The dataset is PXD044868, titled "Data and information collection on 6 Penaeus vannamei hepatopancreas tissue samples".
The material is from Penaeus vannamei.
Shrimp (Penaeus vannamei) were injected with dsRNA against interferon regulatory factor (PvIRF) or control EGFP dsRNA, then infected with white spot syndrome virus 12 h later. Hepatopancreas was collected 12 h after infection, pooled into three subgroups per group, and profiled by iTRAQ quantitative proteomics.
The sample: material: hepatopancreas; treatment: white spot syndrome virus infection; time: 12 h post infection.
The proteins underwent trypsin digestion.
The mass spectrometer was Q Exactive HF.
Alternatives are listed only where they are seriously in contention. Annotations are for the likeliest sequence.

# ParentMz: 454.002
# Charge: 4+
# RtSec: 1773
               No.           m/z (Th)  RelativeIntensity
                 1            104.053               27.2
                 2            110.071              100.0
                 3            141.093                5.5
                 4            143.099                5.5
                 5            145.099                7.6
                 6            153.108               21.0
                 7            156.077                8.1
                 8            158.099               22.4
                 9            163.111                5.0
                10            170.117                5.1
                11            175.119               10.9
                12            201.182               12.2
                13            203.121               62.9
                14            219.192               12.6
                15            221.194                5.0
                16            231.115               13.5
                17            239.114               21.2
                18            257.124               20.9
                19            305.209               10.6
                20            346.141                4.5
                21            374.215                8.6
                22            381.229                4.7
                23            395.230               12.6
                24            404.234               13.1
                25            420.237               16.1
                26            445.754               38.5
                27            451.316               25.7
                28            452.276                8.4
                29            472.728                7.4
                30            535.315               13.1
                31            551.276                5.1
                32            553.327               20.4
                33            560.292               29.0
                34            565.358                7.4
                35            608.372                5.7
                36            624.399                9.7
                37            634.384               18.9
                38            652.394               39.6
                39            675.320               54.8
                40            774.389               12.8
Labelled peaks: 451.316: y1, 420.237: b1, 551.276: b2, 472.728: b6(2+), 257.124: internal-AGQ, 104.053: Imm-M, 110.071: Imm-H
Putative IDs: {"(itraq8)-DMAGQHVFTAK(itraq8)": 0.90}
Chemical formula: C66[13C]14H129N21[15N]2O22S
Monoisotopic mass: 1811.9814 Da
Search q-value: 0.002
Protein match: Phospholipid scramblase 1 (C7M84_012340, A0A423SZ03)
Position in protein: 91-101
Species: Penaeus vannamei